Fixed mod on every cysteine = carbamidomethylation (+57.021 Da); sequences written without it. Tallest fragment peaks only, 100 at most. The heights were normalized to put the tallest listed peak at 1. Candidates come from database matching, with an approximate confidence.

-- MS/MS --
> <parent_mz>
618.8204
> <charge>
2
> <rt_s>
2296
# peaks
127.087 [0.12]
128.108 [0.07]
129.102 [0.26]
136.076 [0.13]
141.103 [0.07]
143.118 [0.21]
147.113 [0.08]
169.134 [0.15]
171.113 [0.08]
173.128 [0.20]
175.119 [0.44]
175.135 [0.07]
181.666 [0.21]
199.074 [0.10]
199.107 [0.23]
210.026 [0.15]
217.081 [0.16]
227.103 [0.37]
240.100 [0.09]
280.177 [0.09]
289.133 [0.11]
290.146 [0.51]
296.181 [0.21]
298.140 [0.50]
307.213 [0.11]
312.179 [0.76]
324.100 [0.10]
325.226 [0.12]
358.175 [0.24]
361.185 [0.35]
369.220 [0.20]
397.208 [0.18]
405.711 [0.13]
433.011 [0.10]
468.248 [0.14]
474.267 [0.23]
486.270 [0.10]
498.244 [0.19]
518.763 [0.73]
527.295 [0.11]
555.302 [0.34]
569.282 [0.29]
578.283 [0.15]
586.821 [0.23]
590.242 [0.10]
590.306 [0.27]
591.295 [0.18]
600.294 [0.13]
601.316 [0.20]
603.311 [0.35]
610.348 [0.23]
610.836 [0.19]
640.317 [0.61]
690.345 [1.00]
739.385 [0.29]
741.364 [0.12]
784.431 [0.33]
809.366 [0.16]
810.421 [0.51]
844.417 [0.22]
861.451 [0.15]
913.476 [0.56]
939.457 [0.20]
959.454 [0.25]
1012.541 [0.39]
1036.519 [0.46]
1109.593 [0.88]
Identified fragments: 175.119 y1+ | 312.179 y2+ | 498.244 y4+ | 569.282 y5+ | 640.317 y6+ | 405.711 y8++ | 939.457 y9+ | 1036.519 y10+ | 518.763 y10++ | 361.185 y7-H2O++ | 397.208 y8-NH3++ | 173.128 a2+ | 298.140 internal PEA | 468.248 internal PEAVA
Peptide matches:
1. VTPEAVAAADHR (very high)
Formula: C52H85N17O18
Mass error: +0.3 ppm
Cleavages seen: 8 of 11
Species: Mycobacterium tuberculosis
Precursor neutral mass: 1235.626 Da
Likely also present: KPVEGSLGTPPR [z=2] - 325.226 b3+ | 527.295 y5+ | 784.431 y8+ | 913.476 y9+ | 1012.541 y10+ | 1109.593 y11+

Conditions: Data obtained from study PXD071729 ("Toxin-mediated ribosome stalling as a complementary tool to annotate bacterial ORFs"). Sampled organism(s): Mycobacterium tuberculosis H37Rv. Digested with trypsin. Measured on Orbitrap Eclipse.